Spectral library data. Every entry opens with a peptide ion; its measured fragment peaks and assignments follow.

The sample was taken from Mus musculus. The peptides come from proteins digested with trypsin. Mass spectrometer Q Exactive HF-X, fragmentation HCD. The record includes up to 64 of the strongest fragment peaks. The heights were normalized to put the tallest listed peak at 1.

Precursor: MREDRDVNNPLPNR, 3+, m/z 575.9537
101.071 <0.145> 104.053 <0.109>[imm M] 110.072 <0.128> 112.088 <0.121>[imm R-NH3] 129.103 <0.420> 136.076 <0.118>
147.113 <0.203> 173.093 <0.159> 175.119 <0.597>[y1+] 183.077 <0.161> 185.165 <0.131> 200.103 <0.126>
216.098 <0.228> 242.150 <0.108> 298.681 <0.146>[y5++] 303.936 <0.513> 338.675 <0.235> 352.165 <0.113>
353.671 <0.153> 369.187 <0.245>[y3-NH3+] 386.215 <0.510>[y3+] 402.177 <0.426>[b6++] 499.301 <0.348>[y4+] 500.297 <0.122>
532.217 <0.249>[b4+] 541.294 <0.117> 550.533 <0.104> 551.758 <0.165> 557.240 <0.142>[b9-NH3++] 558.228 <0.128>
561.290 <0.136> 561.615 <0.129> 562.282 <0.129> 564.936 <0.121> 565.755 <0.645>[b9++] 569.950 <0.206>[precursor-H2O+++]
570.278 <1.000>[precursor-NH3+++] 596.351 <0.890>[y5+] 597.823 <0.278>[y10++] 600.810 <0.110> 606.365 <0.139> 606.869 <0.200>
617.066 <0.124> 654.390 <0.227> 654.893 <0.688> 655.399 <0.964> 656.827 <0.243> 662.367 <0.375>
663.361 <0.113> 670.822 <0.536>[b11++] 710.399 <0.140>[y6+] 719.854 <0.185>[y12++] 761.433 <0.140> 776.377 <0.340>[b13++]
776.866 <0.327> 785.374 <0.117> 786.330 <0.195>[b6-NH3+] 839.388 <0.137> 865.406 <0.133> 885.388 <0.116>[b7-NH3+]
910.423 <0.201> 923.511 <0.156>[y8+] 938.451 <0.137> 999.432 <0.162>[b8-NH3+]
Probability correct: 99%

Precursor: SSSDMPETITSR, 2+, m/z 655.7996
101.072 <0.023> 102.055 <0.035>[imm E] 104.053 <0.079>[imm M] 110.072 <0.056> 129.066 <0.054> 129.102 <0.122>
130.087 <0.022> 136.062 <0.040> 136.076 <0.025> 147.077 <0.102>[a2+] 147.113 <0.056> 152.057 <0.034>
157.061 <0.050>[b2-H2O+] 175.072 <0.155>[b2+] 175.120 <0.043>[y1+] 187.144 <0.351>[internal TI-CO] 197.128 <0.030>[internal TI-H2O] 203.066 <0.025>[internal SD]
213.087 <0.036> 215.139 <0.200>[internal TI] 216.612 <0.022> 227.102 <0.024>[internal PE] 234.145 <0.026> 244.093 <0.071>[b3-H2O+]
290.099 <0.035>[internal SSD] 316.096 <0.025>[internal SDM-H2O] 330.166 <0.029> 331.199 <0.050> 334.107 <0.033>[internal SDM] 341.108 <0.023>
359.120 <0.097>[b4-H2O+] 363.201 <0.070>[y3+] 377.130 <0.212>[b4+] 402.217 <0.150>[y7++] 414.160 <0.023> 415.143 <0.048>
432.173 <0.202> 433.169 <0.029> 447.697 <0.037> 467.736 <0.036>[y8++] 472.151 <0.026> 476.283 <0.035>[y4+]
490.160 <0.043>[b5-H2O+] 508.170 <0.053>[b5+] 548.765 <0.030> 559.762 <0.027>[y10-H2O++] 577.332 <0.084>[y5+] 646.789 <0.026>[precursor-H2O++]
647.331 <0.022> 682.337 <0.032> 706.375 <0.055>[y6+] 709.357 <0.031> 733.273 <0.025> 795.426 <0.038>
803.426 <1.000>[y7+] 894.387 <0.077> 934.467 <0.109>[y8+] 979.499 <0.033> 980.494 <0.060> 981.490 <0.062>
1049.494 <0.072>[y9+] 1068.445 <0.049> 1096.517 <0.153> 1136.525 <0.061>[y10+]
Probability correct: 99%